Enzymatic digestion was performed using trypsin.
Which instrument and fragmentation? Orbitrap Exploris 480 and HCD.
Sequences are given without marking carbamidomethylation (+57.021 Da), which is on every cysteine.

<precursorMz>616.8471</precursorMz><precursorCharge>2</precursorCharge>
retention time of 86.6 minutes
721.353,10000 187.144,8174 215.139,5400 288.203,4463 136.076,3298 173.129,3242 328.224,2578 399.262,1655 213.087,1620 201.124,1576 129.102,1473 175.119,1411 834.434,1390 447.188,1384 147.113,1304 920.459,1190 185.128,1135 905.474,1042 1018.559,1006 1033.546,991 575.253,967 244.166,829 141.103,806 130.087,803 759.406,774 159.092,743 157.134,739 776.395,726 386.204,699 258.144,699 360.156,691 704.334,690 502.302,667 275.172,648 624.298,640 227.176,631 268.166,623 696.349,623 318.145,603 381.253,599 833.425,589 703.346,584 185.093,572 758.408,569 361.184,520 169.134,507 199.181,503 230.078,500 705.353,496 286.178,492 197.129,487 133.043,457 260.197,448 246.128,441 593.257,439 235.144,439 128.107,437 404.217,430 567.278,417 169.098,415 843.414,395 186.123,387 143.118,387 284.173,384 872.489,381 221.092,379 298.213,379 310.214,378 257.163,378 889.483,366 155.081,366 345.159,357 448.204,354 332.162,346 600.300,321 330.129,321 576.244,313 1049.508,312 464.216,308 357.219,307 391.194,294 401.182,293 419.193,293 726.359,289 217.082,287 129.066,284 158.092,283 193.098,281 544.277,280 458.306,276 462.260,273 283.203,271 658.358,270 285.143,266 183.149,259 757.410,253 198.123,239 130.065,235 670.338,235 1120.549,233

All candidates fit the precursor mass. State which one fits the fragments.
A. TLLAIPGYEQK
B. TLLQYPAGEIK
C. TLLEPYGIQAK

Choice A, TLLAIPGYEQK.

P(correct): 99%
Fragment matches:
129.102 → y1-H2O
130.087 → y1-NH3
136.076 → Y immonium
147.113 → y1
155.081 → internal-PG
157.134 → internal-LA-CO
185.128 → internal-LA
187.144 → a2
193.098 → internal-GY-CO
197.129 → b2-H2O
199.181 → internal-LL-CO
215.139 → b2
221.092 → internal-GY
227.176 → internal-LL
257.163 → y2-H2O
258.144 → y2-NH3
268.166 → internal-IPG
275.172 → y2
298.213 → internal-LLA
310.214 → b3-H2O
318.145 → internal-PGY
328.224 → b3
361.184 → y6²⁺
381.253 → b4-H2O
386.204 → y3-H2O
399.262 → b4
404.217 → y3
447.188 → internal-PGYE
567.278 → y4
624.298 → y5
703.346 → y6-H2O
721.353 → y6
834.434 → y7
905.474 → y8
1018.559 → y9